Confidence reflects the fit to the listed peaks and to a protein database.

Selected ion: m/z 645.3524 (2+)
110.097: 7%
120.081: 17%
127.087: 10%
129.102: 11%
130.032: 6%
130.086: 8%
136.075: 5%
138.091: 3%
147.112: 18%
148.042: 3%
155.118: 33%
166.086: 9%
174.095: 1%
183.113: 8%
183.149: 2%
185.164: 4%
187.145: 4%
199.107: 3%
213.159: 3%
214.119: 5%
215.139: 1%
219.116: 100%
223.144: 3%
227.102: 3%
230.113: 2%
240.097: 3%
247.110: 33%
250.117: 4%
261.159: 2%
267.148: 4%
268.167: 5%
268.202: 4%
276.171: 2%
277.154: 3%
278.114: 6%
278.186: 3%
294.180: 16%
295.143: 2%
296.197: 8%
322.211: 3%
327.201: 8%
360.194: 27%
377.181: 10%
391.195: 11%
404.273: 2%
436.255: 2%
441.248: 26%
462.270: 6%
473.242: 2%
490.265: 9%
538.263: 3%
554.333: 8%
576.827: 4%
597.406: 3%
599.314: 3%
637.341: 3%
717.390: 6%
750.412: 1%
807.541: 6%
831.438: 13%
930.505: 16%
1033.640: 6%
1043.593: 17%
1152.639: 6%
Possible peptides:
1. M[Oxidation]VLVNYIFFK | 99%
PTMs: oxidation on M1 | Molecular formula: C64H96N12O14S | Precursor error: +1.0 ppm | Explained intensity: 73% | Order not fixed by the main ion series: M1-V2
What each peak is: imm F at 120.081, y1-H2O at 129.102, y1-NH3 at 130.086, imm Y at 136.075, y1 at 147.112, b2-CH4SO at 183.113, internal-VL-CO at 185.164, internal-VL at 213.159, internal-VN at 214.119, a2 at 219.116, b2 at 247.110, internal-NY-CO at 250.117, internal-IF at 261.159, internal-FF-CO at 267.148, y2-H2O at 276.171, y2-NH3 at 277.154, internal-NY at 278.114, y2 at 294.180, internal-FF at 295.143, b3-CH4SO at 296.197, internal-LVN at 327.201, b3 at 360.194, internal-VNY at 377.181, internal-NYI at 391.195, y3 at 441.248, internal-LVNY at 490.265, internal-NYIF at 538.263, y4 at 554.333, y5 at 717.390, y6 at 831.438, y7 at 930.505, y8 at 1043.593

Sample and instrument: Taxon: Homo sapiens. Conditions of this sample: material: urine; clinical group: healthy; extract: protein fraction (ultrafiltration retentate, digested); fraction: fraction 3-5; method: LC-MS/MS, Q Exactive. For these spectra the fragmentation method was HCD.